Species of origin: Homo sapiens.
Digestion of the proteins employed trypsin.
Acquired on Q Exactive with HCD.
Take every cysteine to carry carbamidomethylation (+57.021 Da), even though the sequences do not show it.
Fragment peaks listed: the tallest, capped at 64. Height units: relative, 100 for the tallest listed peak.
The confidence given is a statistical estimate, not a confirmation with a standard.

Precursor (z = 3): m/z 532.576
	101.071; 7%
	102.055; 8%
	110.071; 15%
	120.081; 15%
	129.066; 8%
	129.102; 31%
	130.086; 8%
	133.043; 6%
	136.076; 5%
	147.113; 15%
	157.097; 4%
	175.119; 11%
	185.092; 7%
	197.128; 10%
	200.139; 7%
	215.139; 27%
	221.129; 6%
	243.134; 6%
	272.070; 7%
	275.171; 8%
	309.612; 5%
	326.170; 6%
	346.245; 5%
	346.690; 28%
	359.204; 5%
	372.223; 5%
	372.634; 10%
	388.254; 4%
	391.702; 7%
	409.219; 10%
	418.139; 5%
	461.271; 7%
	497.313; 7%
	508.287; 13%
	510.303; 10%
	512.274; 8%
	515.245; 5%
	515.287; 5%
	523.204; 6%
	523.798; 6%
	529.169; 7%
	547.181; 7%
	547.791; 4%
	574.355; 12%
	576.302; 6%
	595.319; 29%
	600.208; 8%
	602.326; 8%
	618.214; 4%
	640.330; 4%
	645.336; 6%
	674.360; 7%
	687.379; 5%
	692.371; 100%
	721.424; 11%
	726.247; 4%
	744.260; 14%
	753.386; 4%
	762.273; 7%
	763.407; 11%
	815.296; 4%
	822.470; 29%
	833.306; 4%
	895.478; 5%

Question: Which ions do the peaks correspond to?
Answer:
175.119 → y1
409.219 → y3
508.287 → y4
595.319 → y5
692.371 → y6
346.690 → y6^2+
763.407 → y7
547.181 → b4
618.214 → b5
762.273 → b7
833.306 → b8
674.360 → y6-18
272.070 → b2-18
529.169 → b4-18
600.208 → b5-18
744.260 → b7-18
815.296 → b8-18
102.055 → a1
129.066 → internal AG
157.097 → internal PS-28
185.092 → internal PS
418.139 → internal CEQ
101.071 → immonium Q
120.081 → immonium F
133.043 → immonium C(cam)

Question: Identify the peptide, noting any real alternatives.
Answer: ECEQAGSAAPSVFSR
Confidence: confident, 99%

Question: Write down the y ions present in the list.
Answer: y1, y3, y4, y5, y6 and y7.

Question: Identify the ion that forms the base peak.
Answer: At m/z 692.371: y6, corresponding to the last 6 residues (PSVFSR), charge 1+.